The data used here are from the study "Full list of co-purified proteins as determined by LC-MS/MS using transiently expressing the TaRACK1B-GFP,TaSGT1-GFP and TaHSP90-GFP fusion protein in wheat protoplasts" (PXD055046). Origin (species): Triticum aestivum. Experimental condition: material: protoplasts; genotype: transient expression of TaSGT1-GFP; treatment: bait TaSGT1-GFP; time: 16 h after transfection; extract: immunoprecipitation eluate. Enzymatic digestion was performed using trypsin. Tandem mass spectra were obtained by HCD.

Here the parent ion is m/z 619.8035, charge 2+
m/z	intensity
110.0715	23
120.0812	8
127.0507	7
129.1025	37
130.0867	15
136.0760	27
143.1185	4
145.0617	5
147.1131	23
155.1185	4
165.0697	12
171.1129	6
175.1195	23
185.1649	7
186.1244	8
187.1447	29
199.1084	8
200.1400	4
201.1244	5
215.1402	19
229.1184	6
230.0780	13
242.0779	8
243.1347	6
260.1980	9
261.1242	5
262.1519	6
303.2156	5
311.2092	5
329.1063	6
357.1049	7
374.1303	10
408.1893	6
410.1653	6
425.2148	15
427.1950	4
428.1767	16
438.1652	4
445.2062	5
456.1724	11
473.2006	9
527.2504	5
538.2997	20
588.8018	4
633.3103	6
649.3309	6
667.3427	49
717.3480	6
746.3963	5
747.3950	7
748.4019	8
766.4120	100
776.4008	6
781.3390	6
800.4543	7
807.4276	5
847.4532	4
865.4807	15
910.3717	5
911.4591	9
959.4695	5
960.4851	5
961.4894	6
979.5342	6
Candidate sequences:
#1 GSDNVVEIYSR [fair]
#2 GSDNVVELYSR [speculative]
Observed mass: 1237.592 Da
Fragment assignments (first sequence):
175.1195	y1+
262.1519	y2+
425.2148	y3+
538.2997	y4+
667.3427	y5+
766.4120	y6+
865.4807	y7+
145.0617	b2+
374.1303	b4+
473.2006	b5+
408.1893	y3-NH3+
649.3309	y5-H2O+
748.4019	y6-H2O+
127.0507	b2-H2O+
242.0779	b3-H2O+
357.1049	b4-NH3+
456.1724	b5-NH3+
445.2062	a5+
201.1244	VE-CO internal
215.1402	EI-CO internal
229.1184	VE internal
230.0780	DN internal
243.1347	EI internal
136.0760	Y immonium